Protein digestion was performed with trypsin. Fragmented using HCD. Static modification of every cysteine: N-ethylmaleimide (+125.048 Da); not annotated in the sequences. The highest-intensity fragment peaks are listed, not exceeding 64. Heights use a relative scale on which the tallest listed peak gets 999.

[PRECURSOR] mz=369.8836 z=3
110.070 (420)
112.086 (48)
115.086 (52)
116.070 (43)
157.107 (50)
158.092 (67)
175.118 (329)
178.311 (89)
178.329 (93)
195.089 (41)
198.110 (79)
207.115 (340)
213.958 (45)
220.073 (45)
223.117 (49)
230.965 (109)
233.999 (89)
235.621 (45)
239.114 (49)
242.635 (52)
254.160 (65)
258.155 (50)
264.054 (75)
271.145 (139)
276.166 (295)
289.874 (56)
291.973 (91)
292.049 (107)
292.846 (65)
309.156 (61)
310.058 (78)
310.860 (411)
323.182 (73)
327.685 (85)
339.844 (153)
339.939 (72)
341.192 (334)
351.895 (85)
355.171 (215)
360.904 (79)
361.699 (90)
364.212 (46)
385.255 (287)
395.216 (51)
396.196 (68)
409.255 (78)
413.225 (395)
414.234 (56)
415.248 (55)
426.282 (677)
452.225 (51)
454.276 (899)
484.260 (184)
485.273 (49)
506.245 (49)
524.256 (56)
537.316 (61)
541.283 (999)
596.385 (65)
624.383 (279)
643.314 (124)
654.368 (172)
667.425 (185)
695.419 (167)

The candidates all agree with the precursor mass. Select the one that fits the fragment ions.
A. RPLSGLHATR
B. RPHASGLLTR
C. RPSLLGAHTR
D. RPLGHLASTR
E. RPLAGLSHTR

RPSLLGAHTR, choice C. Ion types: b and y; matched: 9 for A, 3 for B, 15 for C, 3 for D and 6 for E.

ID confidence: 99%
Annotation: imm(H) (110.07), imm(R-NH3) (112.09), y1-H2O (157.11), y1-NH3 (158.09), y1 (175.12), y3-H2O²⁺ (198.11), y3²⁺ (207.12), int HT (239.11), y4²⁺ (242.64), b2 (254.16), y2-H2O (258.16), y5²⁺ (271.15), y2 (276.17), b3-H2O (323.18), y6²⁺ (327.69), b3 (341.19), parent-NH3³⁺ (364.21), y3-H2O (395.22), y3-NH3 (396.20), y3 (413.23), a4 (426.28), b4 (454.28), y4 (484.26), y5-NH3 (524.26), y5 (541.28), a6 (596.39), b6 (624.38), y6 (654.37), a7 (667.43), b7 (695.42)